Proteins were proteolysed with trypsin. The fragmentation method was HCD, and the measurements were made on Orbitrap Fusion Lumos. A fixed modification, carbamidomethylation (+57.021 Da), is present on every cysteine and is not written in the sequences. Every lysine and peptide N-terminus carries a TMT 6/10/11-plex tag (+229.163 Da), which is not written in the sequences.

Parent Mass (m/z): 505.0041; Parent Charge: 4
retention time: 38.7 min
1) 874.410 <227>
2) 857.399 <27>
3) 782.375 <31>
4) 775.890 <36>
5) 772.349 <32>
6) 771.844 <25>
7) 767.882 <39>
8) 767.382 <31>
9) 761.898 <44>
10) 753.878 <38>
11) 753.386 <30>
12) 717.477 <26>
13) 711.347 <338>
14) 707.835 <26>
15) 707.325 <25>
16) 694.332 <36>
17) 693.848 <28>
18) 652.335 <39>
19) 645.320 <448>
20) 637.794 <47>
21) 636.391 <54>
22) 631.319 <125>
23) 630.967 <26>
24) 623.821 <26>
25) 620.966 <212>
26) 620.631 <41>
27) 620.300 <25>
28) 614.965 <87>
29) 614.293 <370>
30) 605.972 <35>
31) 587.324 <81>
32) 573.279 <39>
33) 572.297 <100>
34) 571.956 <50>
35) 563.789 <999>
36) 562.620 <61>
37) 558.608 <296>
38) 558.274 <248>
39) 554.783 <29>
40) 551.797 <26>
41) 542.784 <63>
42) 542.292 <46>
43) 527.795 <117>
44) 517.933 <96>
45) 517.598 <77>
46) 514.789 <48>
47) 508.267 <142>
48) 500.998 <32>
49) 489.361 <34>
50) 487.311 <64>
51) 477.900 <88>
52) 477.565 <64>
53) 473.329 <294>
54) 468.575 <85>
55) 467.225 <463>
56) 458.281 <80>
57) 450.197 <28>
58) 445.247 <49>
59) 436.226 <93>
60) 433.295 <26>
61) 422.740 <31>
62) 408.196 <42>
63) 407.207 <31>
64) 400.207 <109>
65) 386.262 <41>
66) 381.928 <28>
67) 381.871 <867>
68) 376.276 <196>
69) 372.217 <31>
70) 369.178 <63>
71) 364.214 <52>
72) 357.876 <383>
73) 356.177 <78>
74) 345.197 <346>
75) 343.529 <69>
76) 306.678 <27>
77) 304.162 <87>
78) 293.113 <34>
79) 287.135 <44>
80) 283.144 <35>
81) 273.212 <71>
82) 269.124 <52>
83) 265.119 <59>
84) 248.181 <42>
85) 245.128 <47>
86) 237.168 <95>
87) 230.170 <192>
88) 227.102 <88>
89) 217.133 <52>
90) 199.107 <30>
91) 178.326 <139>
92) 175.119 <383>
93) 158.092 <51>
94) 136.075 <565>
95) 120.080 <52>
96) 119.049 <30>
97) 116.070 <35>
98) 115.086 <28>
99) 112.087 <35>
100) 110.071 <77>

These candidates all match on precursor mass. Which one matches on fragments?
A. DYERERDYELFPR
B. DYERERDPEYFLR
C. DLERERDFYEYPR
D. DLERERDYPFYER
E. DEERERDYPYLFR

The answer is D.

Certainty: 0.99
Assignments:
112.09	R-17 immonium
120.08	F immonium
136.08	Y immonium
158.09	y1-17
175.12	y1
217.13	internal PF-28
230.17	whole tag
245.13	internal PF
265.12	internal YE-28
287.14	y2-17
293.11	internal YE
304.16	y2
343.53	b6(3+)
345.20	b1
356.18	y5(2+)
372.22	b4(2+)
381.87	b7(3+)
436.23	b8(3+)
450.20	y3-17
458.28	b2
467.23	y3
468.58	b9(3+)
477.57	y10(3+)
477.90	y10(3+)+i
514.79	b6(2+)
517.60	b10(3+)
517.93	b10(3+)+i
558.27	y12(3+)
558.61	y12(3+)+i
563.79	b7-17(2+)
571.96	b11(3+)
572.30	b7(2+)
587.32	b3
614.29	y4
614.97	b12(3+)
637.79	y9(2+)
645.32	b8-17(2+)
693.85	b9-17(2+)
707.33	y10-17(2+)
711.35	y5
767.38	b10-17(2+)
767.88	b10-17(2+)+i
775.89	b10(2+)
874.41	y6